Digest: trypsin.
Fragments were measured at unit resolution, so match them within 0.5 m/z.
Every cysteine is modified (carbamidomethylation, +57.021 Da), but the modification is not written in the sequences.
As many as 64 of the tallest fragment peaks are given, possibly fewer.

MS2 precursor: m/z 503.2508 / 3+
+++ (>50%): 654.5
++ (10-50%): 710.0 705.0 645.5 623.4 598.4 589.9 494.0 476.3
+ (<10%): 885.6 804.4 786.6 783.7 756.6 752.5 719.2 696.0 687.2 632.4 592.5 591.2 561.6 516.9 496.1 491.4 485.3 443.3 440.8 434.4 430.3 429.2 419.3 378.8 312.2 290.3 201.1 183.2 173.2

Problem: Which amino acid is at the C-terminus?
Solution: R = arginine.

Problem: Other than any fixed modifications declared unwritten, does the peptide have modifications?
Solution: No.

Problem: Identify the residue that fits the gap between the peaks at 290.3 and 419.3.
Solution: Observed difference: 129.0. Matching residue: glutamate (E). Residue mass: 129.0.

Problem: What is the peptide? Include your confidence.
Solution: VTEGLQKEFGEDR
Probability: 0.99

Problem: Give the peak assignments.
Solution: a2 = 173.2 | b2 = 201.1 | y2 = 290.3 | y3 = 419.3 | b8-H2O++ = 434.4 | y7++ = 440.8 | b8++ = 443.3 | y4 = 476.3 | b9++ = 516.9 | y9++ = 561.6 | y10++ = 589.9 | y5 = 623.4 | y11-H2O++ = 645.5 | y11++ = 654.5 | y12-H2O++ = 696.0 | y12++ = 705.0 | y6 = 752.5 | b7 = 756.6 | b8 = 885.6

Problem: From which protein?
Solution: Pyruvate dehydrogenase E1 component subunit beta (pdhB, P0A0A3), residues 40 to 52; the same sequence is also encoded elsewhere (other genes: 3).

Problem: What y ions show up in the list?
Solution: y2, y3, y4, y5, y6, y7, y9, y10, y11 and y12.